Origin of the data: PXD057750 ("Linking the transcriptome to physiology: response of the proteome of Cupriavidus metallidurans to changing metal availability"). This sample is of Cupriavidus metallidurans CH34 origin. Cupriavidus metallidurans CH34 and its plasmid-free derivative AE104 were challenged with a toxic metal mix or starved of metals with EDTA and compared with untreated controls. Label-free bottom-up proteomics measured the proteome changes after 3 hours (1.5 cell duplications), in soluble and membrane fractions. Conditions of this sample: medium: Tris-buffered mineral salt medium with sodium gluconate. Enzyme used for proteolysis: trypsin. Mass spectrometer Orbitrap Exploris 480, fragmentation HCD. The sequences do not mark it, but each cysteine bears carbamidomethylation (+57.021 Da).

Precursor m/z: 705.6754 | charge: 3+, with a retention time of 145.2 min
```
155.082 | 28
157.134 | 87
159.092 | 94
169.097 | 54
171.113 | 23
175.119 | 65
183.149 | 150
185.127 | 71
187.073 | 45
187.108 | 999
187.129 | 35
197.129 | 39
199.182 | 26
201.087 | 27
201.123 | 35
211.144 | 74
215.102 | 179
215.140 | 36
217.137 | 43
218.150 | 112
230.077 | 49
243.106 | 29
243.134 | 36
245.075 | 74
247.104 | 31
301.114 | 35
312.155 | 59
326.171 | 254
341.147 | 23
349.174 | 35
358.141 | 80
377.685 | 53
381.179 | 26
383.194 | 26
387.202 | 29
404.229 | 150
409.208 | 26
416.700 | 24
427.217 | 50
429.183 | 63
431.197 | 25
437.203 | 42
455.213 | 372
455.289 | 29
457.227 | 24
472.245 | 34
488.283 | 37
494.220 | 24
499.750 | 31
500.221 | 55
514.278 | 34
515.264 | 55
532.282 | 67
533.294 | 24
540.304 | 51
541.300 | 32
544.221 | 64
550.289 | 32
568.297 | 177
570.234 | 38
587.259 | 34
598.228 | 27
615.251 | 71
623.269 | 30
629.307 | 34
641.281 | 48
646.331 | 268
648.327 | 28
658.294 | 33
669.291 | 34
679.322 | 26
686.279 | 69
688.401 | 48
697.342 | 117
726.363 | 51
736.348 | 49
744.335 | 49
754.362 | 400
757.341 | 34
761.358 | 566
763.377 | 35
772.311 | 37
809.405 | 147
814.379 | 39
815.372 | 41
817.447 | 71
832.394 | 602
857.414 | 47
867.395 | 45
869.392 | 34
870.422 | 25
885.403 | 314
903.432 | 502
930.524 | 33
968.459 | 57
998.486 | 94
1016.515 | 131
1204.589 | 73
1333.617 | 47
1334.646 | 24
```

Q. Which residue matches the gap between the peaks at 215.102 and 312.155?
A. A residue mass of 97.053, that of proline (P), matches the observed gap of 97.053.

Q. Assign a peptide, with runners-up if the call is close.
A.
#1 DVPLDEIEGMLAAN[Deamidated]NQWAK | 0.95

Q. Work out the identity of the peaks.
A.
ion	m/z
y2	218.15
y3	404.23
y5	646.33
y6	761.36
y6²⁺	381.18
y7	832.39
y7²⁺	416.70
y8	903.43
y9	1016.52
y12	1333.62
b2	215.10
b3	312.16
b9	968.46
y2-NH3	201.12
y3-NH3	387.20
y4-H2O	514.28
y4-NH3	515.26
y5-NH3	629.31
y6-NH3	744.34
y7-NH3	815.37
a2	187.11
int(LA-CO)	157.13
int(PL-CO)	183.15
int(LA)	185.13
int(EG)	187.07
int(VP)	197.13
int(PL)	211.14
int(EI-CO)	215.14
int(N[Deamidated]N)	230.08
int(NQ)	243.11
int(EI)	243.13
int(DE)	245.08
int(AN[Deamidated]N)	301.11
int(PLD)	326.17
int(IEGM)	431.20
int(PLDE)	455.21
int(PLDEI)	568.30
int(PLDEIE)	697.34
immonium W	159.09

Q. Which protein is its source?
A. Aspartate-semialdehyde dehydrogenase (asd, Q1LKH8), residues 294 to 312.

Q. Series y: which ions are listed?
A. y2, y3, y5, y6, y7, y8, y9 and y12.

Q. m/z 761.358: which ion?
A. The ion y6 gives the peak at m/z 761.358; it corresponds to the last 6 residues (NNQWAK), charge 1+.